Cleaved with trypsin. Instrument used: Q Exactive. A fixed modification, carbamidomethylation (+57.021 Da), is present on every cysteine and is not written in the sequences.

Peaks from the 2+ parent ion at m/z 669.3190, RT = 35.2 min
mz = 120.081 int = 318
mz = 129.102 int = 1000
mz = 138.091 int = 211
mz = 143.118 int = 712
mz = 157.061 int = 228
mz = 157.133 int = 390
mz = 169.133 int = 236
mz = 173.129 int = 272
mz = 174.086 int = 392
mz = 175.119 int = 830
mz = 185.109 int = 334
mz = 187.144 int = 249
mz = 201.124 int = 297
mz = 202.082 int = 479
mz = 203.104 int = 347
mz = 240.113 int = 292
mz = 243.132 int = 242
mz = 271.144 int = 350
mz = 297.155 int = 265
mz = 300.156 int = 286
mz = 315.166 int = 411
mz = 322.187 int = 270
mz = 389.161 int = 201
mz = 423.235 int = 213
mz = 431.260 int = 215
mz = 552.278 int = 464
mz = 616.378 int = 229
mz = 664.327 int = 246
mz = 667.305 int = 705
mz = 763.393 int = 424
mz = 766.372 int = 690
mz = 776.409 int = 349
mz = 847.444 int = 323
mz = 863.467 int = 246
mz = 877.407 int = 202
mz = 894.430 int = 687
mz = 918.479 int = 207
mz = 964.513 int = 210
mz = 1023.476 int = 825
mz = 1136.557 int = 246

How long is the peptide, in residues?
Residues: 11.

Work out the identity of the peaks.
120.08 (F immonium), 173.13 (SL-CO internal), 174.09 (a2), 175.12 (y1), 201.12 (SL internal), 202.08 (b2), 243.13 (LE internal), 297.16 (b3-H2O), 315.17 (b3), 423.24 (y3), 552.28 (y4), 667.31 (y5), 766.37 (y6), 877.41 (y7-NH3), 894.43 (y7), 1023.48 (y8), 1136.56 (y9)

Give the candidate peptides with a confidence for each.
NSLEQVDEFTR
ID confidence: 99%
Alternatives: nothing close

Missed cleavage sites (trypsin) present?
It has none.

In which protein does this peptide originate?
Cytochrome b559 subunit alpha (psbE, Q6YXL9, Physcomitrium patens), residues 71 to 81.